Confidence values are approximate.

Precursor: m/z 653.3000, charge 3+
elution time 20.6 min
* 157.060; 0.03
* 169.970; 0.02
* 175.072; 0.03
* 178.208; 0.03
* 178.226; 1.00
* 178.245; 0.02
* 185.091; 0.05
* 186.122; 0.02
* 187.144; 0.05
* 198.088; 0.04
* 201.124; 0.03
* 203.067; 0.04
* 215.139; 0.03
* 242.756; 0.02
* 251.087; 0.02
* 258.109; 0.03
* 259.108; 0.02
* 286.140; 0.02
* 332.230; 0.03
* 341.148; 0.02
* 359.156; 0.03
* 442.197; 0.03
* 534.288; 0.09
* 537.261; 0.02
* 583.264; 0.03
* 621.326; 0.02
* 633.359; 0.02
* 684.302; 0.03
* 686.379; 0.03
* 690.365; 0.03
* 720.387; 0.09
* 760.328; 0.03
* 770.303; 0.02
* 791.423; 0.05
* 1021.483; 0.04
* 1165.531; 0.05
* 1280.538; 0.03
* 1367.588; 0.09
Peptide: SSTTTISDGSS(fo)DASVSDGKK
Confidence in the match: 80%
Other contenders: SSTTTISDGS(fo)SDASVSDGKK, 10%
The doubt is over which residue is modified.
Measured neutral mass: 1956.878 Da
Assignments under the best match: 1367.588 -> y14, 720.387 -> y7, 534.288 -> y5, 1165.531 -> y12, 791.423 -> y8, 1021.483 -> y10, 684.302 -> y14^2+, 332.230 -> y3, 258.109 -> b3-H2O, 1280.538 -> y13, 157.060 -> b2-H2O, 175.072 -> b2, 359.156 -> b4-H2O, 583.264 -> y12^2+, 633.359 -> y6

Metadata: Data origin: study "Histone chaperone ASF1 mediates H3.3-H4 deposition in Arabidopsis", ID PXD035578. The origin of the sample is Arabidopsis thaliana. The study asks whether the Arabidopsis histone chaperone ASF1 works with the HIRA (H3.3) or CAF-1 (H3.1) deposition pathway. Immunoprecipitation-mass spectrometry of tagged ASF1A and ASF1B from inflorescences identified interacting proteins, alongside genetic, chromatin and transcriptomic analyses of asf1 mutants. The sample: strain: Col-0; method: IP-MS, 140 min gradient, Orbitrap. The proteins were cleaved with trypsin. Fragmentation mode: HCD.